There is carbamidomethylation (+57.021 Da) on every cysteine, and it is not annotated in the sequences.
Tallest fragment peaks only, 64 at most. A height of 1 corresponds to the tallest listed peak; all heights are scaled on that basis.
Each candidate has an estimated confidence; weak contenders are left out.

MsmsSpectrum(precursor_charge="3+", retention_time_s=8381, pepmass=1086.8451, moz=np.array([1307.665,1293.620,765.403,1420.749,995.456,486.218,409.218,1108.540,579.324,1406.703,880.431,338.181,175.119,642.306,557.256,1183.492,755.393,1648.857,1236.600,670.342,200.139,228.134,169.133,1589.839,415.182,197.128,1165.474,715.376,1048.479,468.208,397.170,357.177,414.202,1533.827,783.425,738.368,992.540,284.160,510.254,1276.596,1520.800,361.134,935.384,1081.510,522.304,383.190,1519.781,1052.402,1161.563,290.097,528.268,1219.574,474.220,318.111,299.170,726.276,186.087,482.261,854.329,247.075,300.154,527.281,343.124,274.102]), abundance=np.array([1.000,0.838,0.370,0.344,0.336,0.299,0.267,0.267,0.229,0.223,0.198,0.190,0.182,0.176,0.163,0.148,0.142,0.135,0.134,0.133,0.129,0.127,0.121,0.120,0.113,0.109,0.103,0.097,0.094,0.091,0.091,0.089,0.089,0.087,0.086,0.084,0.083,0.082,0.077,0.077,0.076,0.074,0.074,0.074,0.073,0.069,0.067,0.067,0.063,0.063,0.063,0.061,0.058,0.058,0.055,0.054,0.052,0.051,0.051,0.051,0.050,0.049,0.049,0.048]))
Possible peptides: {"MDASSAYQDTLPVSSDALLGQLDDWGLAYR": 0.99}
Calculated monoisotopic mass: 3257.5187 Da | Share of listed intensity explained: 57% | Bond coverage: 18 of 29 | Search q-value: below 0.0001 | Protein: YbaK/prolyl-tRNA synthetase domain protein (SPO3242, Q5LNG3) | Location: 7-36 | Protein's organism: Ruegeria pomeroyi | Residues the ladder does not order: M1-D2, S4-Y7, D9-L11, P12-A17
What each peak is: 169.133 [internal PV-CO], 175.119 [y1], 186.087 [internal GQ], 197.128 [internal PV], 247.075 [b2], 274.102 [internal DAS], 284.160 [internal PVS], 290.097 [internal SSD], 299.170 [internal LGQ], 300.154 [internal DAL], 318.111 [b3], 338.181 [y2], 357.177 [internal QLD], 361.134 [internal DASS], 409.218 [y3], 486.218 [internal PVSSD], 522.304 [y4], 557.256 [internal PVSSDA], 579.324 [y5], 726.276 [b7], 765.403 [y6], 854.329 [b8], 880.431 [y7], 995.456 [y8], 1052.402 [b10-H2O], 1108.540 [y9], 1165.474 [b11-H2O], 1183.492 [b11], 1219.574 [y10-NH3], 1236.600 [y10], 1276.596 [y11-NH3], 1293.620 [y11], 1406.703 [y12], 1519.781 [y13]

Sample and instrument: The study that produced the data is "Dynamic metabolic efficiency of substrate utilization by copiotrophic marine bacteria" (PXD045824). Organisms in this study: Alteromonas macleodii and Ruegeria pomeroyi DSS-3. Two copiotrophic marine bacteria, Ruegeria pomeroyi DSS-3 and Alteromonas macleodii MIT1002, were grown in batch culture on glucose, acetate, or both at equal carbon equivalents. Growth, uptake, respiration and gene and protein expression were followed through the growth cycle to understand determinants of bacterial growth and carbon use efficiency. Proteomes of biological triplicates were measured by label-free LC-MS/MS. The sample: strain: DSS-3; material: cells; medium: glucose + acetate. Protease for the digest: trypsin. Instrument of acquisition: Orbitrap Fusion.